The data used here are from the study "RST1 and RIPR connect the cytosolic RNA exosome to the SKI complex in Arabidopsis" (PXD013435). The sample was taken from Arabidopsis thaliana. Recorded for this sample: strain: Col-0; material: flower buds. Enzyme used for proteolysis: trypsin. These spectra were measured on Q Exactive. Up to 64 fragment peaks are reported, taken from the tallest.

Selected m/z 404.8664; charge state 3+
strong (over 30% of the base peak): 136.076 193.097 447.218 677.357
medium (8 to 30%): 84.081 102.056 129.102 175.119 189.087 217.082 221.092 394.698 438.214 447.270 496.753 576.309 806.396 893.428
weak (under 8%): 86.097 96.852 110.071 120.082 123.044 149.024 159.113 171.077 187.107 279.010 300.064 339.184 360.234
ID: GYVSETESGKR (confidence 99%)
Modified residues: none; Formula: C50H81N15O20; Monoisotopic mass: 1211.5782 Da; Precursor error: -0.7 ppm; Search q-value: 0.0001; Protein: Protochlorophyllide reductase B, chloroplastic (PORB, P21218); Observed mass: 1211.577 Da; Order not fixed by the main ion series: G1-Y2, G9-K10
Interpreted peaks: {"175.119": "y1", "360.234": "y3", "447.270": "y4", "576.309": "y5", "677.357": "y6", "339.184": "y6^2", "806.396": "y7", "893.428": "y8", "447.218": "y8^2", "496.753": "y9^2", "221.092": "b2", "394.698": "y7-H2O^2", "438.214": "y8-H2O^2", "193.097": "a2", "159.113": "int(VS-CO)", "187.107": "int(VS)", "189.087": "int(SE-CO)", "217.082": "int(SE)", "84.081": "Imm-K-NH3", "102.056": "Imm-E", "136.076": "Imm-Y"}